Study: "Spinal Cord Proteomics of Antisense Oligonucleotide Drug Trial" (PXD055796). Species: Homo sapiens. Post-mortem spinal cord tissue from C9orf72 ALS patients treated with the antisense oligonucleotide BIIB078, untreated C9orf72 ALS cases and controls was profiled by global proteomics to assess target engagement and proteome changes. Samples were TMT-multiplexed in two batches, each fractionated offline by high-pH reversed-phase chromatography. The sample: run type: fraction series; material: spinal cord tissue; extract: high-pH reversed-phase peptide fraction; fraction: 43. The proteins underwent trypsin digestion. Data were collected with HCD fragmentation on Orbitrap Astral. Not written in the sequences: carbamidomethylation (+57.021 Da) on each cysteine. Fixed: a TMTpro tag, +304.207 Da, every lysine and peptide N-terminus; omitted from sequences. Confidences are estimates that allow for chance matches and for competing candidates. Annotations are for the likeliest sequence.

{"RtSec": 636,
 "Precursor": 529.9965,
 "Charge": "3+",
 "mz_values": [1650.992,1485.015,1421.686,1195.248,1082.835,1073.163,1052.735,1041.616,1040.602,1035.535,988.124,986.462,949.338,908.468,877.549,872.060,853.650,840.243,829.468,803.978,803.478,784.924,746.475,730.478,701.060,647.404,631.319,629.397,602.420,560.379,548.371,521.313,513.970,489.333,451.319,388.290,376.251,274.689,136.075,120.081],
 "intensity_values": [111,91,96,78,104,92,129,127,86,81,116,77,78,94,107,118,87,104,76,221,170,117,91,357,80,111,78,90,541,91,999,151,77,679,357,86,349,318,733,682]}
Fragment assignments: y2+ = 548.371 | imm. Y = 136.075 | imm. F = 120.081 | b2+ = 489.333 | b3+ = 602.420 | y1+ = 451.319 | b4+ = 730.478 | b1+ = 376.251 | y2++ = 274.689 | b5+ = 877.549 | b6+ = 1040.602
Match: AILQFYPK
Chance of being right: 99%
Close rivals: none close
Calculated monoisotopic mass: 1586.9681 Da
Mass error: -0.3 ppm
Matched intensity: 63%
Source protein: Angiotensin-converting enzyme (ACE, P12821)
Residues: 797-804
Taxon: Homo sapiens
Neutral mass: 1586.968 Da